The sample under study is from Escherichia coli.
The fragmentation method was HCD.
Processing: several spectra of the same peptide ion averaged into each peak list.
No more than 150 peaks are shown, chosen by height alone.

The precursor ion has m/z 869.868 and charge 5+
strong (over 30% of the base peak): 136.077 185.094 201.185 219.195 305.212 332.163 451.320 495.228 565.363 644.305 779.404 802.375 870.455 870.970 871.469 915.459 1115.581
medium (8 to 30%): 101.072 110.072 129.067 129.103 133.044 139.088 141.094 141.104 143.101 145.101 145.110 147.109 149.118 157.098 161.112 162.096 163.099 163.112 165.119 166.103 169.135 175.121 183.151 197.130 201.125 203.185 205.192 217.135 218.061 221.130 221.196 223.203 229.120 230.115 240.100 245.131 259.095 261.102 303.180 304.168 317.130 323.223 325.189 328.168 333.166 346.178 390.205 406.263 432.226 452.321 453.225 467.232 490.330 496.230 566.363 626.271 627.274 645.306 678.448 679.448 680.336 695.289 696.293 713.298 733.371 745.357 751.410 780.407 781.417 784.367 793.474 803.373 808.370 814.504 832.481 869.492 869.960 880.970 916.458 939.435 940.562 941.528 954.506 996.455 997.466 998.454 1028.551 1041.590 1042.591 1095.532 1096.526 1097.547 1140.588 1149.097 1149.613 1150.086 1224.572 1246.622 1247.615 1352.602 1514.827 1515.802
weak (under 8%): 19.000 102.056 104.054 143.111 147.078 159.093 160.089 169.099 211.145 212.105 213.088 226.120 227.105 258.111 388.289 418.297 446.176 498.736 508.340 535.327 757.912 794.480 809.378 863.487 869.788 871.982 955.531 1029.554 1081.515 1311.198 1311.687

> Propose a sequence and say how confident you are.
[+304.2054]-TGC[+57.0215]GVC[+57.0215]GVEQLNDIGK[+304.2054]PVQPLPFTQTFDLNK[+304.2054]
Probability: 0.99
Could also be: n/a

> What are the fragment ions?
101.07 (Imm-Q), 102.06 (Imm-E), 133.04 (Imm-C(cam)), 305.21 (tag ion), 406.26 (b1), 451.32 (y1), 452.32 (y1 13C), 565.36 (y2), 566.36 (y2 13C), 678.45 (y3), 679.45 (y3 13C), 680.34 (b4), 751.41 (a5), 757.91 (y10++), 779.40 (b5), 780.41 (b5 13C), 781.42 (b5 13C2), 793.47 (y4), 794.48 (y4 13C), 939.44 (b6), 996.46 (b7), 997.47 (b7 13C), 998.45 (b7 13C2), 1041.59 (y6), 1042.59 (y6 13C), 1095.53 (b8), 1096.53 (b8 13C), 1097.55 (b8 13C2), 1140.59 (b16-NH3++), 1149.10 (b16++), 1149.61 (b16++ 13C), 1224.57 (b9), 1311.20 (b19++), 1311.69 (b19++ 13C), 1514.83 (y10)

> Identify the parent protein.
Sulfur carrier protein FdhD (fdhD, P32177), residues 119 to 149.